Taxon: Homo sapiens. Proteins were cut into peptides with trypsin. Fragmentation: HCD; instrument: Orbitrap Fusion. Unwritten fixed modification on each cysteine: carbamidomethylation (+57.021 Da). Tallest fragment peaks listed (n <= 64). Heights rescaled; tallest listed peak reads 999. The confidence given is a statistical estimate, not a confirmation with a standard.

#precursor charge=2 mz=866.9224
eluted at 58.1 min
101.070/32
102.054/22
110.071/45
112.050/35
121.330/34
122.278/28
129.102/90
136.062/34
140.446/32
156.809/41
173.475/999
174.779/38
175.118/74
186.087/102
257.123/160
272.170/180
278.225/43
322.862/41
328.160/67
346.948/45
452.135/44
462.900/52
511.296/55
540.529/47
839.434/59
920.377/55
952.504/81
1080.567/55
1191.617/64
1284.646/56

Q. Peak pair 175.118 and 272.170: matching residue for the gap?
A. Subtraction gives 97.052, which matches the residue mass of proline (P) (97.053).

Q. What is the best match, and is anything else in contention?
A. GQAAVQQLQAEGLS(ph)PR
Match confidence: near certain
Lower-ranked matches: none close

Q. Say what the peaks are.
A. y1 175.118; y2 272.170; b2 186.087; b3 257.123; b4 328.160; y5-H3PO4 511.296; y8-H3PO4 839.434; y8-NH3 920.377; y10-H3PO4 1080.567; imm Q 101.070; imm E 102.054

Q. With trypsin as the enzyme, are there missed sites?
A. It has none.

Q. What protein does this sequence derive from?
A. Carbonyl reductase [NADPH] 1 (CBR1, P16152), residues 43 to 58; the same sequence is also encoded elsewhere (other genes: 1).

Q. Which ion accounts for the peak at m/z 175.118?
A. At m/z 175.118: y1, corresponding to the last residue (R), charge 1+.